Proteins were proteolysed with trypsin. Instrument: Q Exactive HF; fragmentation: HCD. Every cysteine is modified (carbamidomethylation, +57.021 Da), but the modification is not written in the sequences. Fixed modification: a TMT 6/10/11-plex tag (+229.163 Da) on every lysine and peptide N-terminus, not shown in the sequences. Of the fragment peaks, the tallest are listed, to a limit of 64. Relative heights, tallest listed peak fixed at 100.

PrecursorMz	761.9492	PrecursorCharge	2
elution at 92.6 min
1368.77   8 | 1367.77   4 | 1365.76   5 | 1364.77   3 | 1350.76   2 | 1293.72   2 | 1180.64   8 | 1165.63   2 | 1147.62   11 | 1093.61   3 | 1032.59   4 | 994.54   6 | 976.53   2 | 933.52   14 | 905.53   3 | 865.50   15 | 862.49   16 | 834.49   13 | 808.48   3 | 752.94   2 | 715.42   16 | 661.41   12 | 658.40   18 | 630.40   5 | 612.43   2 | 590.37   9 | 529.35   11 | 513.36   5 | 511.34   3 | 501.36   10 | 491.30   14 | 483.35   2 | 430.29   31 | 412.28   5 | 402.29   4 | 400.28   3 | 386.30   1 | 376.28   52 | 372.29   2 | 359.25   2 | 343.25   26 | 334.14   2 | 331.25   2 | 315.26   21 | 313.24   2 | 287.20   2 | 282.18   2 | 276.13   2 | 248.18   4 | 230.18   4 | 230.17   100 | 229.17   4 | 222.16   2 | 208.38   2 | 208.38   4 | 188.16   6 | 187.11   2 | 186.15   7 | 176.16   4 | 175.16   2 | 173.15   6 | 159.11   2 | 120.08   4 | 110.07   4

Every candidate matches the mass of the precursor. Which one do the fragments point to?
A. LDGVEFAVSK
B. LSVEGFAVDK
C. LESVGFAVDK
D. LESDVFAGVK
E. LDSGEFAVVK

B
b and y ions matched in the spectrum: 4 for A, 18 for B, 14 for C, 4 for D and 4 for E.

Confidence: high, 99%
Interpreted peaks: {"y1": 376.28, "y2": 491.30, "y3": 590.37, "y4": 661.41, "y5": 808.48, "y6": 865.50, "y7": 994.54, "y8": 1093.61, "y9": 1180.64, "b1": 343.25, "b2": 430.29, "b3": 529.35, "b4": 658.40, "b5": 715.42, "b6": 862.49, "b7": 933.52, "b8": 1032.59, "b9": 1147.62, "y1-NH3": 359.25, "y7-H2O": 976.53, "b2-H2O": 412.28, "b3-H2O": 511.34, "a1": 315.26, "a2": 402.29, "a3": 501.36, "a4": 630.40, "a6": 834.49, "a7": 905.53, "p-H2O(2+)": 752.94, "int(SV-CO)": 159.11, "int(SV)": 187.11, "int(GFA)": 276.13, "int(EGF)": 334.14, "immonium F": 120.08, "intact tag": 230.17}